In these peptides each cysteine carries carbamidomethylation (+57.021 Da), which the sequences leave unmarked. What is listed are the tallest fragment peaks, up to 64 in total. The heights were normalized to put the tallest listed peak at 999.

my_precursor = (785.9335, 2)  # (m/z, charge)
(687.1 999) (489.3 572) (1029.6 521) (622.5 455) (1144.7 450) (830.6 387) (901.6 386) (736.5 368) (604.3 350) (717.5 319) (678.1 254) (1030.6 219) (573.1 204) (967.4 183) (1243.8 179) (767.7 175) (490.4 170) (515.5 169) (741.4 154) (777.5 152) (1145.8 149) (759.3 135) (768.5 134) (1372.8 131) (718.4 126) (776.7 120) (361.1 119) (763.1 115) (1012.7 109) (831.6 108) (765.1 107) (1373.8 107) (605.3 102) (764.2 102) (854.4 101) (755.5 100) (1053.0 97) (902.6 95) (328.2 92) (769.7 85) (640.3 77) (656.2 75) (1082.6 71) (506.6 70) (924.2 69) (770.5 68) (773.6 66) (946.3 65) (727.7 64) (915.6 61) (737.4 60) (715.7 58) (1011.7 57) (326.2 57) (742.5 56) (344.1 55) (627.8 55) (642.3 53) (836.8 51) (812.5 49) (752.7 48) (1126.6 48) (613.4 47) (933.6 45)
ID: VVEVDQALLDKWR
Conf.: 0.99
Formula: C71H115N19O21
Theoretical neutral mass: 1569.8515 Da
Precursor error: +0.6 ppm
Matched intensity: 76%
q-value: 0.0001
Fragment assignments: 328.2 -> b3, 344.1 -> y2-NH3, 361.1 -> y2, 489.3 -> y3, 490.4 -> y3 iso1, 515.5 -> y8(2+), 573.1 -> y9(2+), 604.3 -> y4, 605.3 -> y4 iso1, 613.4 -> y10-H2O(2+), 622.5 -> y10(2+), 642.3 -> a6, 678.1 -> y11-H2O(2+), 687.1 -> y11(2+), 717.5 -> y5, 718.4 -> y5 iso1, 736.5 -> y12(2+), 741.4 -> b7, 742.5 -> b7 iso1, 812.5 -> y6-H2O, 830.6 -> y6, 831.6 -> y6 iso1, 854.4 -> b8, 901.6 -> y7, 902.6 -> y7 iso1, 1011.7 -> y8-H2O, 1012.7 -> y8-NH3, 1029.6 -> y8, 1030.6 -> y8 iso1, 1082.6 -> b10, 1126.6 -> y9-H2O, 1144.7 -> y9, 1145.8 -> y9 iso1, 1243.8 -> y10, 1372.8 -> y11, 1373.8 -> y11 iso1

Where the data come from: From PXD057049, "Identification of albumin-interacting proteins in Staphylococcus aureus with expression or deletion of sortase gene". Material from Staphylococcus aureus was analysed. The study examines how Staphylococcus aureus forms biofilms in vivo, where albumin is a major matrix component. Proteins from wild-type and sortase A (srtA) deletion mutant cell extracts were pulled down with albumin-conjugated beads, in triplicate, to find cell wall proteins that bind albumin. Sample details: genotype: srtA deletion; treatment: albumin bait; extract: albumin pull-down. Proteins were proteolysed with trypsin. Fragmentation: CID; instrument: LTQ Orbitrap Elite. Fragment tolerance: 0.5 m/z.